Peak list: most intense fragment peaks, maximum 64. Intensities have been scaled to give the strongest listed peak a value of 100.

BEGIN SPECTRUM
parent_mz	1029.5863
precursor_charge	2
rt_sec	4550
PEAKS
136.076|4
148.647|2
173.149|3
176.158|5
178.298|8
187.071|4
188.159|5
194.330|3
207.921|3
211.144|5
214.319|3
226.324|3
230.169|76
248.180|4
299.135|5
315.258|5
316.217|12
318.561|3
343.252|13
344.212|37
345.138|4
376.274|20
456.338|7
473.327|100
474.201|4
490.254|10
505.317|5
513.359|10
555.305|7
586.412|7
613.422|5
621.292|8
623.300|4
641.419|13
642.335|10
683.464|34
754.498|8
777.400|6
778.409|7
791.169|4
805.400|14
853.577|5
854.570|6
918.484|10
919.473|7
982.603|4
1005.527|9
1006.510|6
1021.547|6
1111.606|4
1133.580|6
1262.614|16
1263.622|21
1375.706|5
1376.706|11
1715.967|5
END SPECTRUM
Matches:
1) [TMT6plex]-NPNSYLSAGEIPLPK[TMT6plex]: 99%
Mods: a TMT 6/10/11-plex tag on the N-terminus and a TMT 6/10/11-plex tag on K15; Formula: C88[13C]8H154N20[15N]2O27; Calculated monoisotopic mass: 2057.1563 Da; Source protein: Protein GPR107 (Gpr107, Q8BUV8); Position in protein: 249-263; Organism: Mus musculus; Measured neutral mass: 2057.158 Da; Stretches of unproven order: P2-N3
Peaks accounted for: 376.274 -> y1, 473.327 -> y2, 586.412 -> y3, 683.464 -> y4, 982.603 -> y7, 344.212 -> b1, 555.305 -> b3, 642.335 -> b4, 805.400 -> b5, 918.484 -> b6, 1005.527 -> b7, 1133.580 -> b9, 1262.614 -> b10, 1375.706 -> b11, 316.217 -> a1, 187.071 -> GE internal, 211.144 -> IP internal, 299.135 -> PNS internal, 345.138 -> SAGE internal, 136.076 -> Imm-Y, 230.169 -> cleaved tag, 1263.622 -> b10 isotope

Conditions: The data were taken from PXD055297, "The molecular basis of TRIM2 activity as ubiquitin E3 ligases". The study's record names Homo sapiens and Mus musculus. Conditions of this sample: method: TMT isobaric labelling, high pH reversed-phase fractionation, nanoLC-MS/MS DDA; fraction: fraction 3. For digestion, trypsin was used. Dissociation method: HCD.